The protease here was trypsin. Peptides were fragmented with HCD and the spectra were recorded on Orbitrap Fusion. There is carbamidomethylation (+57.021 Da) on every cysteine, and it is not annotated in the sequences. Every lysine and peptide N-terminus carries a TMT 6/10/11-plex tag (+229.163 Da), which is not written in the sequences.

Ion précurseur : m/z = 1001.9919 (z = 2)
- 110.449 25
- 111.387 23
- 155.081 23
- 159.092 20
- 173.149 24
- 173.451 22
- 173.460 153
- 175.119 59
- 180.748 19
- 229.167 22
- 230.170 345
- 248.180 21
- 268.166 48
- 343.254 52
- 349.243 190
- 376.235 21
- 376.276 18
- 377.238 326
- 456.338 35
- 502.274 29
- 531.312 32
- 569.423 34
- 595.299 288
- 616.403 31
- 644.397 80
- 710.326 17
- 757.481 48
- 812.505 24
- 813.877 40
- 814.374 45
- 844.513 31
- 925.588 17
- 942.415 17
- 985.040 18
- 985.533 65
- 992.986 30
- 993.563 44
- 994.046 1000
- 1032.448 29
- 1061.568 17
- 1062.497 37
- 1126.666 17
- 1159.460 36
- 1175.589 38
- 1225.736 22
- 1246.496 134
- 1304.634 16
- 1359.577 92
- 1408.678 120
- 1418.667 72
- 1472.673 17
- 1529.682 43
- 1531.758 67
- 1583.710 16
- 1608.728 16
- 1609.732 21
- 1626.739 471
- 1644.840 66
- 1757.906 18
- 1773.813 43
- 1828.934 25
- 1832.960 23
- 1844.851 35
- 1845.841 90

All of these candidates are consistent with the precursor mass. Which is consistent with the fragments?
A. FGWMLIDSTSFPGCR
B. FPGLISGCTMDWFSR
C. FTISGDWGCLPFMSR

FPGLISGCTMDWFSR, choice B.

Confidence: 99%
Annotation:
155.081  PG internal
159.092  imm(W)
175.119  y1
230.170  tag ion
268.166  PGL internal
349.243  a1
377.238  b1
531.312  b3
595.299  y4
616.403  a4
644.397  b4
710.326  y5
757.481  b5
813.877  y14++
814.374  y14++ iso1
844.513  b6
942.415  y7
992.986  precursor-H2O++
1061.568  b8
1159.460  y9
1246.496  y10
1359.577  y11
1408.678  b11
1472.673  y12
1529.682  y13
1608.728  y14-H2O
1609.732  y14-H2O iso1
1626.739  y14